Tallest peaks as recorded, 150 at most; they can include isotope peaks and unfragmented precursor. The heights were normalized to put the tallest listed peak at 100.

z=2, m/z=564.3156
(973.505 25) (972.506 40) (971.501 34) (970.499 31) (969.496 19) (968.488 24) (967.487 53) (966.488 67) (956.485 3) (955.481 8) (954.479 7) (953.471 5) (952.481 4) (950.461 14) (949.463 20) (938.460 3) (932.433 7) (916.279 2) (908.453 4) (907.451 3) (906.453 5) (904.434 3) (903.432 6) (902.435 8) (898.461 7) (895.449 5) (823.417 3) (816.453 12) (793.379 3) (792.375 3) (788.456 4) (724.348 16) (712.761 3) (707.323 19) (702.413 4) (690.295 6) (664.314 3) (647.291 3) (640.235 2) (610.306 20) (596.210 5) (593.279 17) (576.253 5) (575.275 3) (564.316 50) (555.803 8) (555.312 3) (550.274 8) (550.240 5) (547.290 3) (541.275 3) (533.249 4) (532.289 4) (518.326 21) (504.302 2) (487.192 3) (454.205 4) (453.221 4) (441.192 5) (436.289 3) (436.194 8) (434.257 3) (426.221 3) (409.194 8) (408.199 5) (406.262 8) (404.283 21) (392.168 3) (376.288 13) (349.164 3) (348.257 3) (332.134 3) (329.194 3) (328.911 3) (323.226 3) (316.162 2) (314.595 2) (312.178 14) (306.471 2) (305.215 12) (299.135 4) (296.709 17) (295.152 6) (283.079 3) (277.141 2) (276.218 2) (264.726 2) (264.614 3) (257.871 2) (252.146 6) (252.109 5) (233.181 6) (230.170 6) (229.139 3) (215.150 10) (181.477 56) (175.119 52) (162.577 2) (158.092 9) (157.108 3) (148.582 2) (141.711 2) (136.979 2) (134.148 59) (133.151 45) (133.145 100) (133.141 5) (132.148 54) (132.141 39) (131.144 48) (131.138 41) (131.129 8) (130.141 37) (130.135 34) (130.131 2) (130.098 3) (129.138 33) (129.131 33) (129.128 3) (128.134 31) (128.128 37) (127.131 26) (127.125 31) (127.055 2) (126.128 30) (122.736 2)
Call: (tmtpro)-VNPSNHR
Probability: 95%
Mods: a TMTpro tag on the N-terminus; Theoretical neutral mass: 1126.6168 Da; Mass error: -0.1 ppm; Explained intensity: 60%; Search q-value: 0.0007; Precursor neutral mass: 1126.617 Da; Order not fixed by the main ion series: P3-S4
Fragment ions:
mz,ion
126.128,reporter
127.125,reporter
127.131,reporter
128.128,reporter
128.134,reporter
129.128,reporter
129.131,reporter
129.138,reporter
130.131,reporter
130.135,reporter
130.141,reporter
131.138,reporter
131.144,reporter
132.141,reporter
132.148,reporter
133.141,reporter
133.145,reporter
133.151,reporter
134.148,reporter
157.108,y1-18
158.092,y1-17
175.119,y1
295.152,y2-17
299.135,int. NPS
305.215,whole tag
312.178,y2
376.288,a1
404.283,b1
409.194,y3-17
426.221,y3
436.194,int. PSNH
518.326,b2
555.312,precursor-18(2+)
555.803,precursor-17(2+)
564.316,precursor(2+)
593.279,y5-17
610.306,y5
702.413,b4
707.323,y6-17
724.348,y6
788.456,a5
816.453,b5

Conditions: The study covers Homo sapiens and Mus musculus. Sample conditions: run type: fraction series; material: hippocampus; tmt channels: wild type and Crbn knockout mice (4 each); fraction: 7. Proteins were subjected to digestion with trypsin. Fragmentation by HCD; spectra measured on Orbitrap Eclipse.